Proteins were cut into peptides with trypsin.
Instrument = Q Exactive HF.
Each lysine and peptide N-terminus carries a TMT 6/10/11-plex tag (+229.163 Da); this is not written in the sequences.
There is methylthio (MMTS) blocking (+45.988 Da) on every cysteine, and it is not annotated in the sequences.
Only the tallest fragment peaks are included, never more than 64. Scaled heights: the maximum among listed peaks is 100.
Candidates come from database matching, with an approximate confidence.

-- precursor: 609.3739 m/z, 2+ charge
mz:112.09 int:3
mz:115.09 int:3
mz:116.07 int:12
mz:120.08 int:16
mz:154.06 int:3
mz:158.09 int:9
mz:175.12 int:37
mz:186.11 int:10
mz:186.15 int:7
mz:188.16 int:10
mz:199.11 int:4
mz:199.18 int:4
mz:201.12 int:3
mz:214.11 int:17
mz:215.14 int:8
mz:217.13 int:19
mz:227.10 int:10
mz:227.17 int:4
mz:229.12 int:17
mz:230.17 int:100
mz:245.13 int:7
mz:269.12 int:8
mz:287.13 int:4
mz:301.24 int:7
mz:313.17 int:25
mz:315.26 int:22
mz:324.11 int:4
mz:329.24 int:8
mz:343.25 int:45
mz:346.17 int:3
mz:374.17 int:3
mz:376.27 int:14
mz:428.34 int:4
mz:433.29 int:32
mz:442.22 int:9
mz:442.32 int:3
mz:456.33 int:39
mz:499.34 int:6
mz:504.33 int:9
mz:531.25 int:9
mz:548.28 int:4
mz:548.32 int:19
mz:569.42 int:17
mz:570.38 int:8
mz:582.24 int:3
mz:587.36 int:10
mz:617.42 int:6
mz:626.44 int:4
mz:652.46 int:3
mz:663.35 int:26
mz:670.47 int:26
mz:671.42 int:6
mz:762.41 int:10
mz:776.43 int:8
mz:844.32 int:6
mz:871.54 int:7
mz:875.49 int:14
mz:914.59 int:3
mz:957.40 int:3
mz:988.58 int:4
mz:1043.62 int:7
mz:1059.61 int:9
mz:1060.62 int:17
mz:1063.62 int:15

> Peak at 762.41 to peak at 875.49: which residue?
Measured gap 113.08 versus residue mass 113.08: a match to leucine or isoleucine (L/I).

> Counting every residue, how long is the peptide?
8 residues long.

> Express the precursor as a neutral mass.
1216.733 Da, obtained as 2 × (m/z − 1.00728).

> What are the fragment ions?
{"112.09": "R-NH3 immonium", "120.08": "F immonium", "158.09": "y1-NH3", "175.12": "y1", "230.17": "cleaved tag", "287.13": "y2-NH3", "315.26": "a1", "343.25": "b1", "346.17": "internal TPF", "374.17": "internal PFE", "428.34": "a2", "456.33": "b2", "531.25": "y4-NH3", "548.28": "y4", "569.42": "b3", "652.46": "b4-H2O", "670.47": "b4", "762.41": "y6", "875.49": "y7", "914.59": "b6", "1043.62": "b7"}

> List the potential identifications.
  LILTPFER	99%